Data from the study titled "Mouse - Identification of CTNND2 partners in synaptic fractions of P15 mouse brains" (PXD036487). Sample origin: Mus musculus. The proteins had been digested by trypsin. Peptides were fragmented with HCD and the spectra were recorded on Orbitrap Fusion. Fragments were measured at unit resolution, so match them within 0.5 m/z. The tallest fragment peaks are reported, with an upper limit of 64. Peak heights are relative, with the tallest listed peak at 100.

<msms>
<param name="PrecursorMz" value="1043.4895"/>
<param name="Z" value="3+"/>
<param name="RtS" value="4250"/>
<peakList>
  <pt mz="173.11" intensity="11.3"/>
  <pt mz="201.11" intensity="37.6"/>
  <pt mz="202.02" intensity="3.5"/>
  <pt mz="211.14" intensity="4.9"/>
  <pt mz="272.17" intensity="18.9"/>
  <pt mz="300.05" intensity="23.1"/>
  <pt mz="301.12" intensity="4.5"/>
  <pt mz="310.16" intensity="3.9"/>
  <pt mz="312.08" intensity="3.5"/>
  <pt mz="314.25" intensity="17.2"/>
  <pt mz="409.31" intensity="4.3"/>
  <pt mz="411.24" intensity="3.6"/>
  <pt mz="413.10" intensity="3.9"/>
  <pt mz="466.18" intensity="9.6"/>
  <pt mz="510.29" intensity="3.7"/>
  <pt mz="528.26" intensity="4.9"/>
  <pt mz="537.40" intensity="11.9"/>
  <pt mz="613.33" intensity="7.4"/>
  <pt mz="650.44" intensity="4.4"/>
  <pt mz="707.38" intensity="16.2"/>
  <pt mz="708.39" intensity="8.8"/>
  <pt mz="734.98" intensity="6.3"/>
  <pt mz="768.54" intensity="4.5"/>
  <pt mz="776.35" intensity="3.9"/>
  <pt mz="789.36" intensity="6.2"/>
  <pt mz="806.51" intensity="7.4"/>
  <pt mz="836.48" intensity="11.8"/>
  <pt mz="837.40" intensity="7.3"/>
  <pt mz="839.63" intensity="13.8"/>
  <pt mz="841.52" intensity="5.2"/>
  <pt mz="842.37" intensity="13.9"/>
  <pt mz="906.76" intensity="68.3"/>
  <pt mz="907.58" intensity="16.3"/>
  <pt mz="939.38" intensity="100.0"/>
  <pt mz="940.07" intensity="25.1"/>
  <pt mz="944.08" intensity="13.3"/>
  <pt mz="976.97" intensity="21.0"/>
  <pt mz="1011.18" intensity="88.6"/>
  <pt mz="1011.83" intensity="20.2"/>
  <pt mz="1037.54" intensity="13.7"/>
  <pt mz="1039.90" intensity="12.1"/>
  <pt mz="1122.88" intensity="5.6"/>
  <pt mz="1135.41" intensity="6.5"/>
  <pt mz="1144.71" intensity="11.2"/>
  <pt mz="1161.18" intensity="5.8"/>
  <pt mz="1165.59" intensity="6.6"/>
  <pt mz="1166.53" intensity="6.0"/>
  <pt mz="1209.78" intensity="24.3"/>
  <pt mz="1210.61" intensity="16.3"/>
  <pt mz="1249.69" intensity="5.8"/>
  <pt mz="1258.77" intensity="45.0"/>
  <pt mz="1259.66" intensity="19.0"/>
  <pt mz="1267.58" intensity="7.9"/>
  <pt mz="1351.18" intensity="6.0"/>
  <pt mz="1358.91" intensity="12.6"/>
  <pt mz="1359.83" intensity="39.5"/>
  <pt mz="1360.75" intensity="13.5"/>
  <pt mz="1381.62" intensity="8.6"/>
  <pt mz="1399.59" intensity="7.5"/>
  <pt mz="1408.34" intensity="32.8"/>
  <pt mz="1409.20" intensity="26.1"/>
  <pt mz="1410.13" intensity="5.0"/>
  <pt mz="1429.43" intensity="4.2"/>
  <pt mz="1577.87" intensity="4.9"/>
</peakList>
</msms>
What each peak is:
mz,ion
939.38,y26 3+ or y18-H3PO4 2+
1011.18,p-H3PO4 3+
906.76,y25 3+ or y26-H3PO4 3+
1258.77,y23 2+
1359.83,y25 2+
201.11,b2
1408.34,y26 2+
1209.78,y23-H3PO4 2+
976.97,y27 3+
272.17,y2
314.25,b3
707.38,y7
839.63,y23 3+
1037.54,p-H2O 3+
537.40,y5
836.48,y8
173.11,a2
1144.71,y21 2+
466.18,y4
708.39,y7 13C
1381.62,y13
613.33,b6
837.40,y8 13C
1165.59,y11
734.98,y14 2+
1166.53,y11 13C
1161.18,y22-H3PO4 2+
841.52,b8
528.26,y15 3+
650.44,y6
409.31,y3
411.24,b4
First choice: SLLPSDPMPSKNIS[Phospho]LSSEEEAEGLAGHPR
Confidence: moderate, 65%
Other contenders: SLLPSDPMPSKNISLS[Phospho]SEEEAEGLAGHPR - very weak, 20%; SLLPSDPMPS[Phospho]KNISLSSEEEAEGLAGHPR - very weak, 5%
Localization is not certain.
Protein's organism: Mus musculus